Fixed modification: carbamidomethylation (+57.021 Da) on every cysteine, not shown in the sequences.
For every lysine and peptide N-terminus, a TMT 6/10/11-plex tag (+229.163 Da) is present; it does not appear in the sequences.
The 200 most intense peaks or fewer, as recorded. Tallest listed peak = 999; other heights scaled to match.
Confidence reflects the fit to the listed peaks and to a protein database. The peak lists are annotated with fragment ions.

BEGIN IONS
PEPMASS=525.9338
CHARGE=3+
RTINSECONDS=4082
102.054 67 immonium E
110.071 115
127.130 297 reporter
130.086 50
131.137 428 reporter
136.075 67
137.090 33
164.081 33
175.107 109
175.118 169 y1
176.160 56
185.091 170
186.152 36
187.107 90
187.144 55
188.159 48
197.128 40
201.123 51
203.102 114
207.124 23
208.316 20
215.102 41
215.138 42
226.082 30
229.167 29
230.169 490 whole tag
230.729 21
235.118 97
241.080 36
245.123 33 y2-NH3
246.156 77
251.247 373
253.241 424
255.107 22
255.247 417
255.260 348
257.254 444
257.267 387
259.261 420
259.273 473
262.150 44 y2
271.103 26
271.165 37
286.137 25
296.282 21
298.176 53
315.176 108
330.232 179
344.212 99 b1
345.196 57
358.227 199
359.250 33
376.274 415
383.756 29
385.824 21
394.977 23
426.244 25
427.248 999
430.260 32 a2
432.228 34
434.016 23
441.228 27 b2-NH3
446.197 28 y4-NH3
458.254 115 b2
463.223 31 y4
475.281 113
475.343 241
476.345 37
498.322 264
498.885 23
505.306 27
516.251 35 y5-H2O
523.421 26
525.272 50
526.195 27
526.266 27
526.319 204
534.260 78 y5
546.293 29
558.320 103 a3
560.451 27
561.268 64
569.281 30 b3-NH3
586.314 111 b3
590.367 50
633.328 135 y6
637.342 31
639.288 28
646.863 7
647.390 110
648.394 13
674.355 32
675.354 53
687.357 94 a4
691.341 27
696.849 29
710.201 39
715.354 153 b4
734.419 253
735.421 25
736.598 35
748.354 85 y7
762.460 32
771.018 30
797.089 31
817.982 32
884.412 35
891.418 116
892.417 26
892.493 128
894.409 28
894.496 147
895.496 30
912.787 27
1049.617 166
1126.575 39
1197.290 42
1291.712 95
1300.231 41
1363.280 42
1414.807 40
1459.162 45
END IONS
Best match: NNQEIDVASNSR
Confidence: 0.90
Elemental formula: C60[13C]4H107N20[15N]O25; Calculated mass: 1574.7852 Da; Precursor error: -3.5 ppm; Bond coverage: 10 of 11; Species: Mytilus galloprovincialis; Residues the ladder does not order: S9-N10

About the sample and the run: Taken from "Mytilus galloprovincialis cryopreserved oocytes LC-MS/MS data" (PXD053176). The biological source of the sample is Mytilus galloprovincialis. Sample details: material: oocytes; multiplexed conditions: seawater control, DMSO 1.5 M, ethylene glycol 1.5 M, each cryoprotectant with flash freezing or monitored slow freezing; fraction: 1. The peptides result from digestion with trypsin. The measurements were made on LTQ Orbitrap Elite.